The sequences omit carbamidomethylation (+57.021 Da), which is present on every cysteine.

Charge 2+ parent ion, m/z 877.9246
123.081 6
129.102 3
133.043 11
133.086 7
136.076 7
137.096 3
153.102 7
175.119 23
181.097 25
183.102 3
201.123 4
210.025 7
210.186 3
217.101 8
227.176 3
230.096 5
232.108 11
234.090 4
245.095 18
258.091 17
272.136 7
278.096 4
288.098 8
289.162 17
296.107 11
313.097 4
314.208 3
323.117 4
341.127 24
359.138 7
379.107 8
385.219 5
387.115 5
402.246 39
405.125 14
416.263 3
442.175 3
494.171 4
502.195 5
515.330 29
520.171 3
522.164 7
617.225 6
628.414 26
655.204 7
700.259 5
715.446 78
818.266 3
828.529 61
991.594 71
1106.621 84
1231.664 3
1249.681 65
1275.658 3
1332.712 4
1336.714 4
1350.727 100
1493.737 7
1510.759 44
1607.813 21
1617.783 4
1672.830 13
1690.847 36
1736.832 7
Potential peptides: {"M[Oxidation]PCTE[Methyl]DYLSLILNR": 0.90}
Mods: oxidation on M1 and methylation on E5 | Chemical formula: C75H123N19O25S2 | Monoisotopic mass: 1753.8379 Da | Mass error: -1.8 ppm | Matched intensity: 82% | Bonds covered: 13 of 13 | Protein: Albumin (ALB, P02769) | Protein positions: 469-482
Labelled peaks:
123.081 6 ?
129.102 3 ?
133.043 11 Imm-C(cam)
133.086 7 ?
136.076 7 Imm-Y
137.096 3 ?
153.102 7 ?
175.119 23 y(1)
181.097 25 b(2)-CH4SO
183.102 3 ?
201.123 4 internal-LS
210.025 7 ?
210.186 3 ?
217.101 8 a(2)
227.176 3 internal-LI
230.096 5 internal-PC-CO
232.108 11 ?
234.090 4 ?
245.095 18 b(2)
258.091 17 internal-PC
272.136 7 y(2)-NH3
278.096 4 ?
288.098 8 ?
289.162 17 y(2)
296.107 11 ?
313.097 4 ?
314.208 3 internal-LSL
323.117 4 ?
341.127 24 b(3)-CH4SO
359.138 7 internal-PCT
379.107 8 ?
385.219 5 y(3)-NH3
387.115 5 b(3)-H2O
402.246 39 y(3)
405.125 14 b(3)
416.263 3 ?
442.175 3 b(4)-CH4SO
494.171 4 ?
502.195 5 internal-PCTE[Methyl]
515.330 29 y(4)
520.171 3 internal-CTE[Methyl]D
522.164 7 ?
617.225 6 internal-PCTE[Methyl]D
628.414 26 y(5)
655.204 7 ?
700.259 5 b(6)-CH4SO
715.446 78 y(6)
818.266 3 ?
828.529 61 y(7)
991.594 71 y(8)
1106.621 84 y(9)
1231.664 3 y(10)-H2O
1249.681 65 y(10)
1275.658 3 ?
1332.712 4 y(11)-H2O
1336.714 4 ?
1350.727 100 y(11)
1493.737 7 y(12)-NH3
1510.759 44 y(12)
1607.813 21 y(13)
1617.783 4 ?
1672.830 13 ?
1690.847 36 ?
1736.832 7 ?

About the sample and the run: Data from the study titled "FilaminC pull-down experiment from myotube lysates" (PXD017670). Species listed for the study: Homo sapiens and Mus musculus. The sample: strain: C2 myotubes; material: myotube lysate pull-down eluate (gel band). Digestion of the proteins employed trypsin. MS instrument: Q Exactive. The peak lists were processed by MaxQuant, which moves fragments of known charge to their 1+ m/z.